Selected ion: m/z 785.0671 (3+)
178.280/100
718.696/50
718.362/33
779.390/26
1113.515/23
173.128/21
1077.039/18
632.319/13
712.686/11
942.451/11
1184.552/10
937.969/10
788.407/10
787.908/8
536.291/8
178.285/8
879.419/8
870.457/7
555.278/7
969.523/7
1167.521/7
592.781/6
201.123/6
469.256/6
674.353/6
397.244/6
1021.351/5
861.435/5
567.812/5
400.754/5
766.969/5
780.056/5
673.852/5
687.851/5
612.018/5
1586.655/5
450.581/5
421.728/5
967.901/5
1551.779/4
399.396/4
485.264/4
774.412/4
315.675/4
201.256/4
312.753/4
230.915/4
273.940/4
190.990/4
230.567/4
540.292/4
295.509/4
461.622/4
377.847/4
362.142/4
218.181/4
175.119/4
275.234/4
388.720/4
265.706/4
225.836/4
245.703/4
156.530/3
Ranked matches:
1. SLPTVVKEDTVAGNYFYFFR, high
Mods: none
Monoisotopic mass: 2352.1790 Da
Mass error: +0.2 ppm
Backbone bonds with an ion: 9 of 19
Protein match: UPF0354 protein YtpQ (ytpQ, O34496)
Protein's organism: Bacillus subtilis
Annotation:
178.280/100 <n/a>
718.696/50 <y18+++ isotope>
718.362/33 <y18+++>
779.390/26 <y5>
1113.515/23 <y8>
173.128/21 <a2>
1077.039/18 <y18++>
632.319/13 <y4>
712.686/11 <n/a>
942.451/11 <y6>
1184.552/10 <y9>
937.969/10 <n/a>
788.407/10 <b15++ isotope>
787.908/8 <b15++>
536.291/8 <n/a>
178.285/8 <n/a>
879.419/8 <n/a>
870.457/7 <n/a>
555.278/7 <n/a>
969.523/7 <b9>
1167.521/7 <y9-NH3>
592.781/6 <y9++>
201.123/6 <b2>
469.256/6 <y3>
674.353/6 <n/a>
397.244/6 <int. PTVV>
1021.351/5 <n/a>
861.435/5 <b16++>
567.812/5 <n/a>
400.754/5 <n/a>
766.969/5 <n/a>
780.056/5 <n/a>
673.852/5 <n/a>
687.851/5 <n/a>
612.018/5 <n/a>
1586.655/5 <n/a>
450.581/5 <n/a>
421.728/5 <n/a>
967.901/5 <n/a>
1551.779/4 <n/a>
399.396/4 <n/a>
485.264/4 <b9++>
774.412/4 <n/a>
315.675/4 <n/a>
201.256/4 <n/a>
312.753/4 <n/a>
230.915/4 <n/a>
273.940/4 <n/a>
190.990/4 <n/a>
230.567/4 <n/a>
540.292/4 <n/a>
295.509/4 <n/a>
461.622/4 <n/a>
377.847/4 <n/a>
362.142/4 <n/a>
218.181/4 <n/a>
175.119/4 <y1>
275.234/4 <n/a>
388.720/4 <n/a>
265.706/4 <n/a>
225.836/4 <n/a>
245.703/4 <n/a>
156.530/3 <n/a>

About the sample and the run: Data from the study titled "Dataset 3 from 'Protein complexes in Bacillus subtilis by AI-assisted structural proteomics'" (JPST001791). organism=Bacillus subtilis subsp. subtilis str. 168. Recorded for this sample: strain: 168; material: cells, soluble proteome; treatment: in-cell crosslinking with DSSO; extract: crosslinked peptides enriched by cation exchange and size exclusion chromatography. The enzyme used for digestion was trypsin. What were the spectra measured on? Orbitrap Fusion Lumos.